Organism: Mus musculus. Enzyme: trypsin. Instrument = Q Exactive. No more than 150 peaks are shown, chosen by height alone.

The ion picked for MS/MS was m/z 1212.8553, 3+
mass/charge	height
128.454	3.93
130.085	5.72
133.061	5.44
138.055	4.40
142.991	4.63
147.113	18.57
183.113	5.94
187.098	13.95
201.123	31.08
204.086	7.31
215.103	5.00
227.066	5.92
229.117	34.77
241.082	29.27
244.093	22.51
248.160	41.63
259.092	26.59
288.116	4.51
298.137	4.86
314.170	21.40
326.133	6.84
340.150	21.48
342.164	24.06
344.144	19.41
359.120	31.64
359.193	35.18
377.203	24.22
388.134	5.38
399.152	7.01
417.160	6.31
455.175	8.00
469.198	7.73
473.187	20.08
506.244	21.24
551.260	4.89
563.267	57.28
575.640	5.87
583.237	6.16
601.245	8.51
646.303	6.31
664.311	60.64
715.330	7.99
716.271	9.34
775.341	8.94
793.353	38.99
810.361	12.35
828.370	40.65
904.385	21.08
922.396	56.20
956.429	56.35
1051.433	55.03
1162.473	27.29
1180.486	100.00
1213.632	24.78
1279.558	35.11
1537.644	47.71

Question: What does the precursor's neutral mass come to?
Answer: Applying (m/z − 1.00728) × 3 yields 3635.544 Da.

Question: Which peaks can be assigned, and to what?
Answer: 147.11 = y1 +K, 248.16 = y2 +T, 377.20 = y3 +E, 506.24 = y4 +E, 563.27 = y5 +G, 664.31 = y6 +T, 793.35 = y7 +E, 922.40 = y8 +E, 1051.43 = y9 +E, 1180.49 = y10 +E, 1279.56 = y11 +V, 1537.64 = y13 +EE, 342.16 = b3 +(+42.01)-ADI, 828.37 = b7, 956.43 = b8 +Q, 130.09 = y1-NH3, 359.19 = y3-H2O, 646.30 = y6-H2O, 775.34 = y7-H2O, 904.39 = y8-H2O, 1162.47 = y10-H2O, 810.36 = b7-H2O, 314.17 = a3, 201.12 = internal DI-CO, 215.10 = internal DV, 229.12 = internal DI, 241.08 = internal EE-H2O, 244.09 = internal DQ, 259.09 = internal EE, 288.12 = internal ETG, 344.14 = internal DID, 359.12 = internal DQD, 388.13 = internal EEE, 417.16 = internal EETG, 473.19 = internal DLED

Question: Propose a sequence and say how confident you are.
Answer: (+42.01)-ADIDNKEQSELDQDLEDVEEVEEEETGEETK [99%]

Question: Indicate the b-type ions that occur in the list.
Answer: b3, b7 and b8.

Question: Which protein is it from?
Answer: Nucleosome assembly protein 1-like 1 (Nap1l1, P28656), residues 2 to 32.

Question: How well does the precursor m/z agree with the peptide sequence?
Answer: That is an error of -1.5 ppm, since the calculated m/z is 1212.8571.

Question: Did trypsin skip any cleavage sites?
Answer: The missed-cleavage count is 1, with no cut after K6.